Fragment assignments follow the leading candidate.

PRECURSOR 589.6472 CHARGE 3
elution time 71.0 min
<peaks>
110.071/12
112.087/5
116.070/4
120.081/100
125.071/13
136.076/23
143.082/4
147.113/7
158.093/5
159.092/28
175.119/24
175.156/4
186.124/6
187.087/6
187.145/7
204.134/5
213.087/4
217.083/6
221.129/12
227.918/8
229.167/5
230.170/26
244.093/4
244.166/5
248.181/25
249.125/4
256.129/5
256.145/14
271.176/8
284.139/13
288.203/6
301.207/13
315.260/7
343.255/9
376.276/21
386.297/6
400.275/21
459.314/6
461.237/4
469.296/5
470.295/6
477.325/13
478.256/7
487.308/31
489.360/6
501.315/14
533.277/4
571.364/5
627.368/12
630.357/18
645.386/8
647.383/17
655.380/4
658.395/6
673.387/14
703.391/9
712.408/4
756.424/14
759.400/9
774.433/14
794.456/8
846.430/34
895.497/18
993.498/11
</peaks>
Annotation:
mz,ion
112.087,imm(R-17)
120.081,imm(F)
158.093,y1-17
159.092,imm(W)
175.119,y1
217.083,internal-SE
221.129,internal-TF-28
230.170,cleaved tag
244.093,internal-EN
249.125,internal-TF
271.176,y2-17
288.203,y2
301.207,b1
400.275,b2
459.314,a3
469.296,b3-18
487.308,b3
501.315,y4
630.357,y5
655.380,b4-18
673.387,b4
756.424,b5-18
759.400,y6
774.433,b5
846.430,y7
993.498,y8
Rank 1: [+229.1629]-AVSWTFSEENVIR (confidence 99%)
Chemical formula: C77[13C]4H124N19[15N]O24
Theoretical neutral mass: 1765.9202 Da
Precursor error: -0.2 ppm
Matched intensity: 56%
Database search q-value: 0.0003
Protein match: Thioredoxin-related transmembrane protein 2 (TMX2, Q9Y320)
Residues: 241-253
Observed mass: 1765.920 Da

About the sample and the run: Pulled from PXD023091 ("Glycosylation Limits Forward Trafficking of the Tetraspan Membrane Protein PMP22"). The sample under study is from Homo sapiens. The study asks how N-glycosylation and ER quality control factors limit plasma membrane trafficking of PMP22 and its Charcot-Marie-Tooth disease variants. Myc-tagged wild type, glycosylation-deficient N41Q and unstable L16P PMP22 were expressed in HEK293 cells and co-immunoprecipitated with anti-myc beads; interacting proteins were quantified by TMT 6-plex against mock (untagged) controls. The sample: strain: HEK293; material: cell lysate; treatment: anti-myc co-immunoprecipitation (PMP22 bait); extract: anti-myc immunoprecipitate; method: TMT 6-plex, MudPIT LC-MS/MS. The proteins had been digested by trypsin. For these spectra the fragmentation method was HCD.